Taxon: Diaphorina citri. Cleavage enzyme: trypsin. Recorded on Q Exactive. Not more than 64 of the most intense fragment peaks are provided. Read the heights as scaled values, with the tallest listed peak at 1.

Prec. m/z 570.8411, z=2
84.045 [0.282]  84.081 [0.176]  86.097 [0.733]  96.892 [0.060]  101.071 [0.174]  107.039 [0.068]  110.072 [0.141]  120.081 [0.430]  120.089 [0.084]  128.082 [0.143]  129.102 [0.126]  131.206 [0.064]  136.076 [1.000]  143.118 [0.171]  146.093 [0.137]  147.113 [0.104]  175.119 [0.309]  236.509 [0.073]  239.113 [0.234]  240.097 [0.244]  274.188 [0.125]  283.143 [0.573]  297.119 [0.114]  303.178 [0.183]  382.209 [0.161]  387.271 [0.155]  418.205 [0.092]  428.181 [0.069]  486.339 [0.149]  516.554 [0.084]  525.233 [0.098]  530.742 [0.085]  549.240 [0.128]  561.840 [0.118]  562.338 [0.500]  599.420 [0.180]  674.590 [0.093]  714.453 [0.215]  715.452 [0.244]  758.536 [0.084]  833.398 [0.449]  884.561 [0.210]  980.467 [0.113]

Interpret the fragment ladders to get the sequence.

Precursor m/z 570.8411, charge 2+, neutral mass 1139.668 Da.

Start at 19.018 (water plus a proton) and follow the y series from the C-terminus:
y1 175.119: +156.101 = R
y2 274.188: +99.069 = V
y3 387.271: +113.083 = L/I
y4 486.339: +99.068 = V
y5 599.420: +113.081 = L/I
y6 714.453: +115.033 = D
y8 884.561: +170.108 = a gap that may be A + V, or G + L/I (this step gives no order)
From the last y ion up to MH+: 256.11 = maybe Q + Q

Putting the steps together: (256.11 Da)(170.108 Da)DLVLVR. This is not a full sequence. Read L as L or I.

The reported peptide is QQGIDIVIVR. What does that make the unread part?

The gap of 256.11 is QQ, calculated 256.117.
The gap of 170.108 is GI, calculated 170.106.
Calculated mass 1139.666 Da; observed 1139.668 Da.

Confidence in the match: firm
Ion assignments:
- 175.119: y1
- 274.188: y2
- 387.271: y3
- 486.339: y4
- 599.420: y5
- 714.453: y6
- 884.561: y8
- 239.113: b2-H2O
- 240.097: b2-NH3
- 297.119: b3-NH3
- 525.233: b5-NH3
- 101.071: a1
- 561.840: parent-H2O²⁺
- 84.045: imm. Q-NH3
- 86.097: imm. L/I